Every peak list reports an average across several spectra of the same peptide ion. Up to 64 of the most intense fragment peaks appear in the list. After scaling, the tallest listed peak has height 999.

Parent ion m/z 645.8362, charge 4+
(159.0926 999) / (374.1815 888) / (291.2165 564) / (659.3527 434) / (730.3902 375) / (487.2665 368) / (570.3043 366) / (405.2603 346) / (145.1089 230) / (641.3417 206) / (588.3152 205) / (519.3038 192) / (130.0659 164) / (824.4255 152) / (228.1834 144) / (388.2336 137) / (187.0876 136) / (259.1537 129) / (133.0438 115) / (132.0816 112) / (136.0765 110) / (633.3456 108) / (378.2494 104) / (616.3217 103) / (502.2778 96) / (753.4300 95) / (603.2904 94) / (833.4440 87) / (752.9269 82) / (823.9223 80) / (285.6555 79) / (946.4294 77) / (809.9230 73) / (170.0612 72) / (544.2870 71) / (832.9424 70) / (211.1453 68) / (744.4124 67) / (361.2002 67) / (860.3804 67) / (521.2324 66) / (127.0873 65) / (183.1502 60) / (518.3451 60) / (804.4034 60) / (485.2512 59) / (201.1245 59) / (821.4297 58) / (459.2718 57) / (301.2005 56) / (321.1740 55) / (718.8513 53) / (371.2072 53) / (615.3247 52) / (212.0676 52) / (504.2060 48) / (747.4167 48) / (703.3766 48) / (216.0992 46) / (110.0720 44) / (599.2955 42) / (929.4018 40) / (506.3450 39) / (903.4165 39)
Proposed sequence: (itraq4)-NDITAAWC(cam)GFRPLISTNNNK(itraq4) (99%)
Calculated monoisotopic mass: 2579.3158 Da
Bond coverage: 15 of 19
Order not shown by the fragments: G9-R11, P12-L13, S15-T16
Marked peaks: C(cam) immonium = 133.04 | whole tag = 145.11 | W immonium = 159.09 | int(PL-28) = 183.15 | int(IS) = 201.12 | int(PL) = 211.15 | int(TN) = 216.10 | b1 = 259.15 | y1 = 291.22 | int(GFR) = 361.20 | b2 = 374.18 | y2-17 = 388.23 | y2 = 405.26 | a3 = 459.27 | b3 = 487.27 | y3 = 519.30 | int(C(cam)GFR) = 521.23 | b4-18 = 570.30 | b4 = 588.32 | y4-17 = 616.32 | y4 = 633.35 | y15(3+) = 641.34 | b5 = 659.35 | b11(2+) = 718.85 | b6 = 730.39 | y12-17(2+) = 744.41 | y12(2+) = 752.93 | y12(2+) 13C = 753.43 | y6-17 = 804.40 | y6 = 821.43 | b13(2+) = 823.92 | y13-17(2+) = 824.43 | y13(2+) = 832.94 | y13(2+) 13C = 833.44

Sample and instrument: Species sampled: Plasmodium falciparum. Peptides were fragmented with HCD.